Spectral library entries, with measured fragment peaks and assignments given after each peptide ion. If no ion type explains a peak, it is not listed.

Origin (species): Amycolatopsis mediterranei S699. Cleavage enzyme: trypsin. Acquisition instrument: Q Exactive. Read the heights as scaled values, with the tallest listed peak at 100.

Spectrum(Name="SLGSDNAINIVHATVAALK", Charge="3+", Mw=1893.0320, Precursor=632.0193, mz=np.array([173.128,201.123,810.483,909.553,1136.681,147.113,673.424,260.196,839.459,301.114,838.951,258.145,228.133,602.387,402.270,405.743,1022.635,331.233,299.171,171.113,230.077,145.060,847.456,568.842,186.087,1249.751,388.147]), intensity=np.array([100,19,11,9,8,7,6,4,4,4,3,3,3,3,3,2,2,2,2,2,2,2,2,1,1,1,1]), label=["a2","b2","y8","y9","y11","y1","y7","y2","y17-NH3++ iso1","internal DNA","y17-NH3++","b3","internal IN","y6","y4","y8++","y10","y3","internal NAI","internal LG","internal DN","internal GS","y17++","y11++","internal NA","y12","internal SDNA"])
Assignment confidence: very strong

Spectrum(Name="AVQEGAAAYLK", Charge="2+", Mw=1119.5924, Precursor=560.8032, mz=np.array([143.117,693.391,466.744,101.071,822.435,171.112,565.332,147.112,933.466,84.045,494.294,950.487,423.260,86.097,299.171,260.197,129.102,258.108,136.075,230.113,636.363,804.418,130.086,84.081,228.133]), intensity=np.array([100,52,51,49,38,35,30,25,23,22,20,18,17,17,16,16,16,12,9,8,8,5,5,4,4]), label=["a2","y7","y9-H2O++","Imm-Q","y8","b2","y5","y1","y9-NH3","Imm-E-H2O","y4","y9","y3","Imm-L/I","b3","y2","y1-H2O","internal QE","Imm-Y","internal QE-CO","y6","y8-H2O","y1-NH3","Imm-K-NH3","internal VQ"])
Assignment confidence: very strong

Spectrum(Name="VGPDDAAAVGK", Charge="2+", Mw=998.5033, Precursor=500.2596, mz=np.array([422.213,70.066,72.081,129.102,746.366,204.134,631.340,84.081,900.442,450.721,516.316,127.086,445.278,147.112,155.081,213.087,374.237,270.107,157.096,328.111,303.208,843.418,130.086,185.092,697.313,385.136,541.225,186.123,159.076,187.071,329.147,679.300,143.118,171.112,101.107,413.207,226.155,373.133,369.179,442.218]), intensity=np.array([100,99,96,54,50,38,30,24,23,20,20,18,17,17,16,16,13,13,12,12,11,10,10,10,9,9,8,8,4,3,3,3,3,3,3,3,2,2,2,2]), label=["y9++","Imm-P","Imm-V","a2","y8","y2","y7","Imm-K-NH3","y10","y10++","y6","internal GP-CO","y5","y1","internal GP","internal PD","y4","internal GPD","b2","internal PDD","y3","y9","y1-NH3","internal PD-CO","b8","internal GPDD","internal PDDAAA","y2-H2O","internal DA-CO","internal DA","internal DAAA","b8-H2O","internal AV-CO","internal AV","Imm-K","y9-H2O++","a3","internal DDAA","b4","y10-NH3++"])
Assignment confidence: very strong

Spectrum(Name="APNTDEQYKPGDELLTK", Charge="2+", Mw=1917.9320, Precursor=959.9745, mz=np.array([872.472,248.160,951.465,1000.575,924.448,950.971,603.367,1163.637,1047.470,361.243,919.369,756.310,499.217,428.174,141.102,512.235,147.113,628.256,1420.728,625.317,474.329,384.188,818.903,854.474,399.152,557.222,313.153,1535.761,230.150,610.243,212.102,902.351,169.097,915.948,1316.572,270.109,738.305,1274.664,481.203,366.175,685.280,283.138,265.128]), intensity=np.array([100,38,33,28,22,22,20,20,20,20,20,19,18,18,17,14,13,13,13,12,11,10,10,9,6,6,6,6,6,6,5,5,5,5,5,4,4,4,4,4,3,3,3]), label=["y8","y2","precursor-NH3++","y9","y16++","precursor-H2O++","y5","y10","b9","y3","b8","b7","b5","internal PNTD","a2","internal PGDEL","y1","b6","y12","internal PGDELL","y4","b4","y14++","y8-H2O","internal PGDE","internal PNTDE","internal PNT","y13","y2-H2O","b6-H2O","internal PN","b8-NH3","b2","y16-NH3++","b12","internal PGD","b7-H2O","y11-NH3","b5-H2O","b4-H2O","internal PNTDEQ","b3","b3-H2O"])
Assignment confidence: very strong

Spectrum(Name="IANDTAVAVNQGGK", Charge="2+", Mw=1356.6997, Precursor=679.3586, mz=np.array([673.361,772.433,185.128,503.257,843.469,602.321,944.504,1173.566,157.133,515.249,230.078,171.112]), intensity=np.array([100,86,51,49,47,40,23,17,16,14,12,11]), label=["y7","y8","b2","y5","y9","y6","y10","y12","a2","b5","internal ND","internal AV"])
Assignment confidence: very strong